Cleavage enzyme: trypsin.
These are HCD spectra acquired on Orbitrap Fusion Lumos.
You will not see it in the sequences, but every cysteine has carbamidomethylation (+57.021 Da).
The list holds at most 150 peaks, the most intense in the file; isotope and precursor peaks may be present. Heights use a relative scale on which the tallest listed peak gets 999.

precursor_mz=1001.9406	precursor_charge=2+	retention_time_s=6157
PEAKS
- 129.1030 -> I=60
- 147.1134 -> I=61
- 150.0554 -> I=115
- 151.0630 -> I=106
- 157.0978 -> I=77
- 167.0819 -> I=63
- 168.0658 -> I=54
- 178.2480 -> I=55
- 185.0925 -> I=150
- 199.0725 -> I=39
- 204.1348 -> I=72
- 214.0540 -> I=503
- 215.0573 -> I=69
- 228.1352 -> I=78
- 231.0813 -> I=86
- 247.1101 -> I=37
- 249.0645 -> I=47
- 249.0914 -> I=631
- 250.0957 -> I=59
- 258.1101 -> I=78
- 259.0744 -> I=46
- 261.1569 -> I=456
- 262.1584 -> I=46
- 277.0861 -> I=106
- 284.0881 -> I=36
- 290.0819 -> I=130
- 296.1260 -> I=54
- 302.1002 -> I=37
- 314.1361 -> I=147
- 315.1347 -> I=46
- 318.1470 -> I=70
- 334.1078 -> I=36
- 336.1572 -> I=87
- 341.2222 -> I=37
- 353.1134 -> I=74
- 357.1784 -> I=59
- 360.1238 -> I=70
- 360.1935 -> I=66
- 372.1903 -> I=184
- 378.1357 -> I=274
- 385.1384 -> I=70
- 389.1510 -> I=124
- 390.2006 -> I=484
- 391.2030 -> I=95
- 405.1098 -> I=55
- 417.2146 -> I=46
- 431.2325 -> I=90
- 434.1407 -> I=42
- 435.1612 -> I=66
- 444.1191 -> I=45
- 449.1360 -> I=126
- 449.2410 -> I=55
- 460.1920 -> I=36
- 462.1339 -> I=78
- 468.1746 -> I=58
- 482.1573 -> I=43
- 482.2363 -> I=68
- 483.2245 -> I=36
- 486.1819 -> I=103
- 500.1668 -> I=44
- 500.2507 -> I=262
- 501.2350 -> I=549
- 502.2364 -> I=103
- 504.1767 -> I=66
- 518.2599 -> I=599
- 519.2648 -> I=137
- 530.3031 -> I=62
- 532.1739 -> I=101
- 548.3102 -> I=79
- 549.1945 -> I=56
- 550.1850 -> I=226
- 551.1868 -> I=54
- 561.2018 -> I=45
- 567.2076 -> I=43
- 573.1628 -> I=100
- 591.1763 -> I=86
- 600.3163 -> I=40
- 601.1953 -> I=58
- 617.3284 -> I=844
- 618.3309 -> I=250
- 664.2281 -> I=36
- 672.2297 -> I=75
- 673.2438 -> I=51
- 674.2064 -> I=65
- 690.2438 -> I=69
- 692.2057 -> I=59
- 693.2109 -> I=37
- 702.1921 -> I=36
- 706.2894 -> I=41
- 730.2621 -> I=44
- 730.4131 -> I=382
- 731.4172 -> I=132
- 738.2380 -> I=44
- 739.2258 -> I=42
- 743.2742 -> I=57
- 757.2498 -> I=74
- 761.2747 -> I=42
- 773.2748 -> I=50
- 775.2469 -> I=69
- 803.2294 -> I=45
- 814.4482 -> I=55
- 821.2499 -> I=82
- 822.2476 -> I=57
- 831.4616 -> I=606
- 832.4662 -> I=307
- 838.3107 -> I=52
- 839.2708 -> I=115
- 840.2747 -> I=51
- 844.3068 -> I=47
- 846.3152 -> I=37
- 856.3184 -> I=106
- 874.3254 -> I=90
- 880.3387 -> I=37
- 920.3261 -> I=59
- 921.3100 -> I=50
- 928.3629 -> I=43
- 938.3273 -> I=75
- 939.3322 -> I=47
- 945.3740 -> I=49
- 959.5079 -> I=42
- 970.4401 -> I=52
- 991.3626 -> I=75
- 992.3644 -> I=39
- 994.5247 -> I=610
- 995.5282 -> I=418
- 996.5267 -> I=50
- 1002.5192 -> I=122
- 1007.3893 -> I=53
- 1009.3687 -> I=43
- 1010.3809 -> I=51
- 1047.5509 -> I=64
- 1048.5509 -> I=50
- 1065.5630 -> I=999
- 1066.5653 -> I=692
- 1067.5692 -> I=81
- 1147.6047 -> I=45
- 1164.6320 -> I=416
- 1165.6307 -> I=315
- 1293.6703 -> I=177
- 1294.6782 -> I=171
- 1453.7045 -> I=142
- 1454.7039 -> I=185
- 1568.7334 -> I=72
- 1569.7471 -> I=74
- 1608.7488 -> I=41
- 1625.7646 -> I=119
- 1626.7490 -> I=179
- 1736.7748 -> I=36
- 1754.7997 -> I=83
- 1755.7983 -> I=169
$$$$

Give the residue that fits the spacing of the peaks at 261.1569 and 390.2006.
The spacing comes out at 129.0437. That corresponds to glutamate (E), residue mass 129.0426.

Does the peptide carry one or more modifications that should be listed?
Yes. Modification(s): oxidation on M2.

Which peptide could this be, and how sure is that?
TM(ox)EGDCEVAYTIVQEGGK (firm)

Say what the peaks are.
1065.56 -> y10 | 617.33 -> y6 | 1066.57 -> y10 iso1 | 249.09 -> b2 | 994.52 -> y9 | 831.46 -> y8 | 518.26 -> y5 | 501.24 -> y5-17 | 390.20 -> y4 | 261.16 -> y3 | 995.53 -> y9 iso1 | 1164.63 -> y11 | 730.41 -> y7 | 1165.63 -> y11 iso1 | 832.47 -> y8 iso1 | 378.14 -> b3 | 500.25 -> y5-18 | 618.33 -> y6 iso1 | 550.19 -> b5 | 1454.70 -> y13 iso1 | 372.19 -> y4-18 | 1293.67 -> y12 | 1294.68 -> y12 iso1 | 1755.80 -> y16 iso1 | 185.09 -> b2-64 | 314.14 -> b3-64 | 1453.70 -> y13 | 519.26 -> y5 iso1 | 731.42 -> y7 iso1 | 290.08 -> int CE | 449.14 -> int M(ox)EGD | 389.15 -> int CEV | 1625.76 -> y15 | 277.09 -> int M(ox)E | 486.18 -> b5-64 | 502.24 -> y5-17 iso1 | 532.17 -> b5-18 | 391.20 -> y4 iso1 | 874.33 -> b8-64 | 336.16 -> int AYT | 231.08 -> b2-18 | 1754.80 -> y16 | 821.25 -> b7-18 | 1067.57 -> y10 iso2 | 228.14 -> int VQ | 462.13 -> int EGDC | 258.11 -> int QE | 938.33 -> b8 | 991.36 -> b9-18 | 1569.75 -> y14 iso1 | 204.13 -> y2 | 1568.73 -> y14 | 360.12 -> b3-18 | 318.15 -> int AYT-18 | 504.18 -> int DCEV | 435.16 -> b4 | 1047.55 -> y10-18 | 147.11 -> y1 | 129.10 -> y1-18 | 692.21 -> b6-18 | 357.18 -> int VQE | 250.10 -> b2 iso1 | 822.25 -> b7-18 iso1 | 405.11 -> int DCE | 449.24 -> int AYTI | 551.19 -> b5 iso1 | 1010.38 -> b9 iso1 | 996.53 -> y9 iso2 | 1048.55 -> y10-18 iso1 | 939.33 -> b8 iso1 | 262.16 -> y3 iso1 | 259.07 -> int M(ox)E-18 | 1147.60 -> y11-17 | 1009.37 -> b9 | 992.36 -> b9-18 iso1 | 302.10 -> int EGD | 341.22 -> int IVQ | 693.21 -> b6-18 iso1 | 460.19 -> int CEVA | 334.11 -> int M(ox)EG | 284.09 -> int EGD-18 | 1736.77 -> y16-18

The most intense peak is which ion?
What appears at m/z 1065.5630 is y10, namely the last 10 residues (AYTIVQEGGK), charge 1+.

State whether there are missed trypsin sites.
Missed cleavages: none.

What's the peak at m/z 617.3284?
Ion y6 is the peak at m/z 617.3284: the last 6 residues (VQEGGK), charge 1+.

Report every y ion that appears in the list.
y1, y2, y3, y4, y5, y6, y7, y8, y9, y10, y11, y12, y13, y14, y15 and y16.